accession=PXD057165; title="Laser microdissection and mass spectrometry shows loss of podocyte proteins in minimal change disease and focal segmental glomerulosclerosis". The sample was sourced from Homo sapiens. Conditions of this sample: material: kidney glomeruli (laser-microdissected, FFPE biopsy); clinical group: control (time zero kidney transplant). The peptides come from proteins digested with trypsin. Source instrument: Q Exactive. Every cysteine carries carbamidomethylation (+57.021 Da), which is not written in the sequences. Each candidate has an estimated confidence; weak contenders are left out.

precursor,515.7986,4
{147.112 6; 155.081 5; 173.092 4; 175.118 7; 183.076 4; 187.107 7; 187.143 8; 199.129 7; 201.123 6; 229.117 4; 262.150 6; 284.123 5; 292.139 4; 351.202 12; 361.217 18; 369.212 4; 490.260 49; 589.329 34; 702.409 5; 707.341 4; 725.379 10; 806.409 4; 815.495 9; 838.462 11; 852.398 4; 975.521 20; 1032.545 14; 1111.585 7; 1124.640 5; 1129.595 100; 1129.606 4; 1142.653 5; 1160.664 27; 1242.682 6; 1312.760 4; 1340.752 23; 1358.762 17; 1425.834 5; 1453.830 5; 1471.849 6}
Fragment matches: 175.118 [y1+ +R]; 262.150 [y2+ +S]; 361.217 [y3+ +V]; 490.260 [y4+ +E]; 589.329 [y5+ +V]; 702.409 [y6+ +L]; 1160.664 [b10+]; 1358.762 [b12+ +PT]; 1471.849 [b13+ +L]; 1142.653 [b10-H2O+]; 1340.752 [b12-H2O+]; 1453.830 [b13-H2O+]; 187.107 [internal VS]; 201.123 [internal VE-CO]; 229.117 [internal VE]
Peptide: YTK(+14.02)K(+14.02)VPQVSTPTLVEVSR, probability 35% or something else, probability 65%
Measured neutral mass: 2059.165 Da